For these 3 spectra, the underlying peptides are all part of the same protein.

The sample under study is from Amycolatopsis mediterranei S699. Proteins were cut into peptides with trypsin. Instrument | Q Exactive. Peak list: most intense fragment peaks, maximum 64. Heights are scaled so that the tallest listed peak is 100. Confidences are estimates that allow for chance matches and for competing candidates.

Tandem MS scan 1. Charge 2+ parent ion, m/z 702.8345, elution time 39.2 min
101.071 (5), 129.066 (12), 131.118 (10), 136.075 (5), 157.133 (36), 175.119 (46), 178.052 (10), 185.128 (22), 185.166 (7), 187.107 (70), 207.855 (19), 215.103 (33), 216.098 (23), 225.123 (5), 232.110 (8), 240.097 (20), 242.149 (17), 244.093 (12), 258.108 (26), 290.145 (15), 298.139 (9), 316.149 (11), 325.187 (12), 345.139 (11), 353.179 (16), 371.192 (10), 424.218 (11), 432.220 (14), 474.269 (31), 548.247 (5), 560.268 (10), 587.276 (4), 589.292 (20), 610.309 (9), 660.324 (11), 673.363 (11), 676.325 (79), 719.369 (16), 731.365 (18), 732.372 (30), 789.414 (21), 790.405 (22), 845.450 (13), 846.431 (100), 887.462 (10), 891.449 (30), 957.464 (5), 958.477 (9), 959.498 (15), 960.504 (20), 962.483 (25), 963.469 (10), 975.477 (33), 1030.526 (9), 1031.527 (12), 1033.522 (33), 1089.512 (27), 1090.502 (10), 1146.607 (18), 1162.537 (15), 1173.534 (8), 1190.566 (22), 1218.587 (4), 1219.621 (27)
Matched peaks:
157.13	internal-AL-CO
175.12	y1
185.13	internal-AL
187.11	a2
215.10	b2
216.10	internal-TN
244.09	internal-NE
290.15	y2
298.14	b3-H2O
316.15	b3
345.14	internal-TNE
474.27	y4
587.28	y11-NH3++
589.29	y5
676.33	y6
789.41	y7
846.43	y8
957.46	y9-H2O
975.48	y9
1089.51	y10
1173.53	y11-NH3
1190.57	y11
First choice: DVTNEGLSDALDR, probability 99%
Further peaks fit a co-eluting peptide: EQIAATASISAADR, 2+, precursor 702.36. Ions: b2 258.11, b3 371.19, y4 432.22, y7 719.37, y8 790.41, y9 891.45, y10 962.48, y11 1033.52, y12 1146.61

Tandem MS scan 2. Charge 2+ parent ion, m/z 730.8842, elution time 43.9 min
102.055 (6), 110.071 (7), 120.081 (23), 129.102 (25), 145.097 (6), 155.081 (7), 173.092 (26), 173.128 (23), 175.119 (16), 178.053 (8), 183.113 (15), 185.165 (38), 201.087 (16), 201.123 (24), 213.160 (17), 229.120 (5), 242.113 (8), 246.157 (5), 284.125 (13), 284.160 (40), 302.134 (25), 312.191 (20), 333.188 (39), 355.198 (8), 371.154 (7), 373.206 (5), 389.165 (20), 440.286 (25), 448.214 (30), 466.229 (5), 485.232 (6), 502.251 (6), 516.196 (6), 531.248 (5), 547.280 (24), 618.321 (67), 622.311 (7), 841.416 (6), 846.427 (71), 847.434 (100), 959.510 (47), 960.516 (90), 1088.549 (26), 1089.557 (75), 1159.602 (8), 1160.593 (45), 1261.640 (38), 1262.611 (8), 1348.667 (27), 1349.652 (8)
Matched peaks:
102.06	imm E
173.13	a2
175.12	y1
183.11	b2-H2O
201.12	b2
246.16	y2
284.13	internal-TAE-H2O
284.16	b3-H2O
302.13	internal-TAE
333.19	y3
355.20	b4-H2O
373.21	b4
389.17	internal-STAE
448.21	y4
502.25	b5
547.28	y5
618.32	y6
622.31	y12-NH3++
846.43	y8
959.51	y9
1088.55	y10
1159.60	y11
First choice: ISTAELDLAVDSAR, probability 99%

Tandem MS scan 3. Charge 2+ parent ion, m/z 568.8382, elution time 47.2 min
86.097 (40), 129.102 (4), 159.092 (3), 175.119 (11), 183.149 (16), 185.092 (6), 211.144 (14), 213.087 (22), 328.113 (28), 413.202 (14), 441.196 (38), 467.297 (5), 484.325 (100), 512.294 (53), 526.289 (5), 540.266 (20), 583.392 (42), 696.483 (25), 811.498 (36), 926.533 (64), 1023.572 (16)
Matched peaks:
86.10	imm L/I
175.12	y1
183.15	a2
185.09	internal-PD-CO
211.14	b2
213.09	internal-PD
328.11	internal-PDD
413.20	a4
441.20	b4
467.30	y4-NH3
484.33	y4
512.29	y9++
540.27	internal-PDDLV
583.39	y5
696.48	y6
811.50	y7
926.53	y8
1023.57	y9
First choice: LPDDLVPLVR, probability 99%

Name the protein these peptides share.
Galactokinase (RAM_12285, A0A9R0NUN5).

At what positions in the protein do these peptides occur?
DVTNEGLSDALDR (256-268), LPDDLVPLVR (269-278), ISTAELDLAVDSAR (319-332).

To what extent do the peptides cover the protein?
9% of the protein: 37 of 394 residues.